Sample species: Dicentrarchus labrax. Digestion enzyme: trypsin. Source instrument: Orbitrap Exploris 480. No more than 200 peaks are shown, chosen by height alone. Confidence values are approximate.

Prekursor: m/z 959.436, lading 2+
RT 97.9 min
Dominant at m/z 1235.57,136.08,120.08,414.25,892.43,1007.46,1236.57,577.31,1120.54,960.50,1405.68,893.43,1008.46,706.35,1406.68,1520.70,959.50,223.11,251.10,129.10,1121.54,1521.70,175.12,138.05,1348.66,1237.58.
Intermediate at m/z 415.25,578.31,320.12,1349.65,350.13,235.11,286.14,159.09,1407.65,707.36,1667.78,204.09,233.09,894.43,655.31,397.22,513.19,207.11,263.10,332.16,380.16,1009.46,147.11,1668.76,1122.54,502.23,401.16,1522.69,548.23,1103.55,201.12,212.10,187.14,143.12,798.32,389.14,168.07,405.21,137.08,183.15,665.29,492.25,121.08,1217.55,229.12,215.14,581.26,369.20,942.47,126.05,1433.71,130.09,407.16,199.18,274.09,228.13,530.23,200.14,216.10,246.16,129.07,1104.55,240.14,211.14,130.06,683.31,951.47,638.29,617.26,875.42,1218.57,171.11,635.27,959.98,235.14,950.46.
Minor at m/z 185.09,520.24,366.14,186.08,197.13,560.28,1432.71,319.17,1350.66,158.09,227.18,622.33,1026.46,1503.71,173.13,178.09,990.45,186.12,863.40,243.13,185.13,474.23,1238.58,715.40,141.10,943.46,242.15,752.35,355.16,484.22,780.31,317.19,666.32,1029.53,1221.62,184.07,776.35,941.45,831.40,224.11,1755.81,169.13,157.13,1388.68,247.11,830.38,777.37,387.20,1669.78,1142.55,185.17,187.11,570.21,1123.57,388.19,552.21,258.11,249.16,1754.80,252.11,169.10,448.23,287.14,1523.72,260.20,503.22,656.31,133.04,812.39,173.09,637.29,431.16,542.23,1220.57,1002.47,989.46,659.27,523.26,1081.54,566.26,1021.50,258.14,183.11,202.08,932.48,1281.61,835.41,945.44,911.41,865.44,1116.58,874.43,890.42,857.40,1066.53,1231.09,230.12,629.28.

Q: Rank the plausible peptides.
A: YSFDGLDLDWEYPAAR
Match confidence: 0.99

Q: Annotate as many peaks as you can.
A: 120.08 immonium F, 121.08 immonium F 13C, 136.08 immonium Y, 137.08 immonium Y 13C, 141.10 int PA-CO, 143.12 int GL-CO, 158.09 y1-NH3, 159.09 immonium W, 169.10 int PA, 171.11 int GL, 175.12 y1, 201.12 int LD-CO, 207.11 int SF-CO, 223.11 a2, 224.11 a2 13C, 229.12 int LD, 233.09 b2-H2O, 235.11 int SF, 240.14 int PAA, 246.16 y2, 251.10 b2, 252.11 b2 13C, 263.10 int FD, 286.14 int DGL, 287.14 int DGL 13C, 317.19 y3, 320.12 int FDG, 350.13 int SFD, 380.16 b3-H2O, 397.22 y4-NH3, 401.16 int DGLD, 407.16 int SFDG, 414.25 y4, 415.25 y4 13C, 431.16 int DWE, 513.19 b4, 552.21 b5-H2O, 560.28 y5-NH3, 577.31 y5, 578.31 y5 13C, 665.29 b6-H2O, 666.32 y11-NH3++, 706.35 y6, 707.36 y6 13C, 752.35 y13-NH3++, 780.31 b7-H2O, 798.32 b7, 892.43 y7, 893.43 y7 13C, 894.43 y7 13C2, 911.41 b8, 1007.46 y8, 1008.46 y8 13C, 1009.46 y8 13C2, 1120.54 y9, 1121.54 y9 13C, 1122.54 y9 13C2, 1217.55 y10-H2O, 1235.57 y10, 1236.57 y10 13C, 1237.58 y10 13C2, 1238.58 y10 13C3, 1348.66 y11, 1349.65 y11 13C, 1350.66 y11 13C2, 1405.68 y12, 1406.68 y12 13C, 1520.70 y13, 1521.70 y13 13C, 1522.69 y13 13C2, 1667.78 y14, 1754.80 y15, 1755.81 y15 13C

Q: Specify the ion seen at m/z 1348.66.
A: The peak at m/z 1348.66 belongs to y11, i.e. the last 11 residues (LDLDWEYPAAR), charge 1+.